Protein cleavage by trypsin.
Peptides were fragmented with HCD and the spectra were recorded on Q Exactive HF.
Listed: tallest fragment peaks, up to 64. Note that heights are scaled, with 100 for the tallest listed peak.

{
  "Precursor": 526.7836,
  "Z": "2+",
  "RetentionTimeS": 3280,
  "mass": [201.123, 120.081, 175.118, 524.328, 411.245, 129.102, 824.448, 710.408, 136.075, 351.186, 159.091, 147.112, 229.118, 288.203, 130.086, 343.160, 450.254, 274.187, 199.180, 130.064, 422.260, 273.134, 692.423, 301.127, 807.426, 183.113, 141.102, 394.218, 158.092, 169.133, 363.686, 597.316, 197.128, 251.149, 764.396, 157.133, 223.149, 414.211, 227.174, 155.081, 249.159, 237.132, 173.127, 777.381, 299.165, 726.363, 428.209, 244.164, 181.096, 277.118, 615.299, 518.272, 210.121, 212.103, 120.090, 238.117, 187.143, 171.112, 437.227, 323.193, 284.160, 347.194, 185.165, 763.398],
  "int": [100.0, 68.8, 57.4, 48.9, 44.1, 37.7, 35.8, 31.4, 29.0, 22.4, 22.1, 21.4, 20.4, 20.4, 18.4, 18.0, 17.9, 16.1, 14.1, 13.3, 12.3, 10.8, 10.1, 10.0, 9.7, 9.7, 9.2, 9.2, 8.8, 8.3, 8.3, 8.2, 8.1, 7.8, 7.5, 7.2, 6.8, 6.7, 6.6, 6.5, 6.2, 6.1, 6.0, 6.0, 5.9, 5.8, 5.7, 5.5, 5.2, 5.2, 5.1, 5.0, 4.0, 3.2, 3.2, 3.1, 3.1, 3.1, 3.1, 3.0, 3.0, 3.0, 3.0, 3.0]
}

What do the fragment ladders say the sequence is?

The precursor's neutral mass is 1051.553 Da, given m/z 526.7836 and charge 2+.

y ladder, starting at 19.018 for water plus a proton, read from the C-terminus:
y1 175.118: +156.100 = R
y2 274.187: +99.069 = V
y3 411.245: +137.058 = H
y4 524.328: +113.083 = L/I
y5 710.408: +186.080 = W
y6 824.448: +114.040 = N
Beyond the last y ion, up to the whole peptide (MH+): 228.11 = a gap, perhaps D + L/I, or E + V, or M + P

Beginning at a proton (1.007), read the b ions from the N-terminus:
b2 229.118: +228.111 = a gap, perhaps D + L/I, or E + V, or M + P
b3 343.160: +114.042 = N

These steps get as far as (228.111 Da)NWLHVR, leaving the gaps open. I and L are not distinguished.

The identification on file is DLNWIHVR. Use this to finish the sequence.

- DL: calculated 228.111, observed 228.111
Its calculated mass is 1051.556 Da, and the precursor gives 1051.553.

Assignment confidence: confident
Fragment annotation: 158.092 (y1-NH3), 159.091 (immonium W), 175.118 (y1), 201.123 (a2), 229.118 (b2), 237.132 (internal HV), 251.149 (internal IH), 273.134 (internal NW-CO), 274.187 (y2), 301.127 (internal NW), 343.160 (b3), 347.194 (y5-NH3^2+), 394.218 (y3-NH3), 411.245 (y3), 414.211 (internal LNW), 437.227 (internal WIH), 518.272 (p-NH3^2+), 524.328 (y4), 710.408 (y5), 807.426 (y6-NH3), 824.448 (y6)